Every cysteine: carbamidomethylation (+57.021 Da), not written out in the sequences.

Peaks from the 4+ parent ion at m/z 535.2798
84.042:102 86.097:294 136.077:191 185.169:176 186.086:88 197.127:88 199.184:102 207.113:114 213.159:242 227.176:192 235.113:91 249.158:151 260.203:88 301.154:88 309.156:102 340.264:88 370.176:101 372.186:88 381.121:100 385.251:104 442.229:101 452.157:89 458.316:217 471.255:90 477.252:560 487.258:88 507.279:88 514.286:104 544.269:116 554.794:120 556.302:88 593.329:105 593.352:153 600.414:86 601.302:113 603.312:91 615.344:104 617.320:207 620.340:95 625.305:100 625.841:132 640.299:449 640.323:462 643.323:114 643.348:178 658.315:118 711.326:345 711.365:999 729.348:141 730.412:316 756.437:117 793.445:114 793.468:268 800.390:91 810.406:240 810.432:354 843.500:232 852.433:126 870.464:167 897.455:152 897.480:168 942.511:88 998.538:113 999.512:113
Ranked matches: {"VLTAEELNAAQTSVAYGCIK": "90%"}
PTMs: only the fixed ones
Precursor error: +8.2 ppm
Precursor neutral mass: 2137.090 Da
Peak labels:
711.365: y6
477.252: y4
640.323: y5
86.097: imm. L/I
213.159: b2
810.406: y7
136.077: imm. Y
185.169: a2
870.464: b8
897.455: y8
852.433: b8-18
643.323: b6
385.251: b4
514.286: b5
260.203: y2
301.154: AQT internal

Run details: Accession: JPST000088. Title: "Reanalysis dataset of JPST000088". The sample under study is from Homo sapiens. The proteins underwent trypsin digestion. Analysis was carried out on TripleTOF 5600.